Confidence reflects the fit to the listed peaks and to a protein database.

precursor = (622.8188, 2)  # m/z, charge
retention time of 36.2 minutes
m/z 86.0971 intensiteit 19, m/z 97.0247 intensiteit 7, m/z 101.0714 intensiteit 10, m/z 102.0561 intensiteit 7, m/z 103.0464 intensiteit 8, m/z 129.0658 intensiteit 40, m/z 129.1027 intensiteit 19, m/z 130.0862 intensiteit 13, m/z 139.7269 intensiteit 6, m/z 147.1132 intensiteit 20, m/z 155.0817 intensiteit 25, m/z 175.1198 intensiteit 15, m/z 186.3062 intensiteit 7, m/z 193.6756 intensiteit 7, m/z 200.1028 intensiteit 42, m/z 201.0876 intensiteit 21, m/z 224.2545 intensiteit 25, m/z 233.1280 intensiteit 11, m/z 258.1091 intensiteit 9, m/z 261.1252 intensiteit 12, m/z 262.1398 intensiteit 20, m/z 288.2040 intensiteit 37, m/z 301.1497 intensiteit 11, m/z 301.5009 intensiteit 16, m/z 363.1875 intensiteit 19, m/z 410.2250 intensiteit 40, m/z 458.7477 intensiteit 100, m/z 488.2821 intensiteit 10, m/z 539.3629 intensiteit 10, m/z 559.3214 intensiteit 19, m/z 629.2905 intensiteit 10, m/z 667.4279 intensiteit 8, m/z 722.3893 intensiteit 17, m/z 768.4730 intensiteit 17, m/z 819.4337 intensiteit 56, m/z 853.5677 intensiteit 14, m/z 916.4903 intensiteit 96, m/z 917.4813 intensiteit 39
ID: AGAEPPYAAELR
Probability: 99%
Modified residues: none
Elemental formula: C55H85N15O18
Mass error: +2.7 ppm
Matched intensity: 66%
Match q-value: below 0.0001
Neutral mass: 1243.623 Da
Order not fixed by the main ion series: A1-G2, A9-E10
Ions assigned: imm L/I = 86.0971; a2+ = 101.0714; imm E = 102.0561; b2+ = 129.0658; y1+ = 175.1198; b3+ = 200.1028; internal AE = 201.0876; internal PY-CO = 233.1280; internal GAE = 258.1091; internal PY = 261.1252; y2+ = 288.2040; y7++ = 410.2250; y8++ = 458.7477; y4+ = 488.2821; y5+ = 559.3214; internal PPYAAE = 629.2905; y6+ = 722.3893; y7+ = 819.4337; y8+ = 916.4903

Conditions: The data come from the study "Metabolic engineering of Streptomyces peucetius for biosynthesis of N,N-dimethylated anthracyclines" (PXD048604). This sample is of Streptomyces peucetius subsp. caesius origin. Digestion protease: trypsin. MS2 spectra: HCD, acquired on Q Exactive HF.